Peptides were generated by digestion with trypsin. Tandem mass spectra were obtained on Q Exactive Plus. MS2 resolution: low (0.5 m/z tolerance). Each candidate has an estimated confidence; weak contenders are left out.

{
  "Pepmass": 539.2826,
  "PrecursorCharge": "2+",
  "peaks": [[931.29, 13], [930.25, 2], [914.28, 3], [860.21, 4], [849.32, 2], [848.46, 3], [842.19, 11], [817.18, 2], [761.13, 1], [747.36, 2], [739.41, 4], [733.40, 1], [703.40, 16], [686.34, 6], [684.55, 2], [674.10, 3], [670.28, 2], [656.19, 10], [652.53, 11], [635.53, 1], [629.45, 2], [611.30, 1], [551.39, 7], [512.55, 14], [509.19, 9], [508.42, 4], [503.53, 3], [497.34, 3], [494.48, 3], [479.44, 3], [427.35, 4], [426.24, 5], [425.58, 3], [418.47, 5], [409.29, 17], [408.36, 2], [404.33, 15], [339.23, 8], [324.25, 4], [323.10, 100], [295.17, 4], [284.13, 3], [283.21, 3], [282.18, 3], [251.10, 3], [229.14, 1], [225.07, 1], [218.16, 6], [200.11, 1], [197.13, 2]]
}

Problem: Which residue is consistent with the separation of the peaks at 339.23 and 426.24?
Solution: The two peaks differ by 87.01; this matches serine (S), residue mass 87.03.

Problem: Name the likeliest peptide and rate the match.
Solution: (-17.03)-QLNSTFSVAK, confident, 99%

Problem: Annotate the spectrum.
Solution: {"y2": 218.16, "y4": 404.33, "y5": 551.39, "y6": 652.53, "y7": 739.41, "b3": 339.23, "b4": 426.24, "b9": 931.29, "b4-H2O": 408.36, "b4-NH3": 409.29, "b5-H2O": 509.19, "b6-H2O": 656.19}

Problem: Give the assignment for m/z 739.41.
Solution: The signal at m/z 739.41 is annotated y7: the last 7 residues (STFSVAK), charge 1+.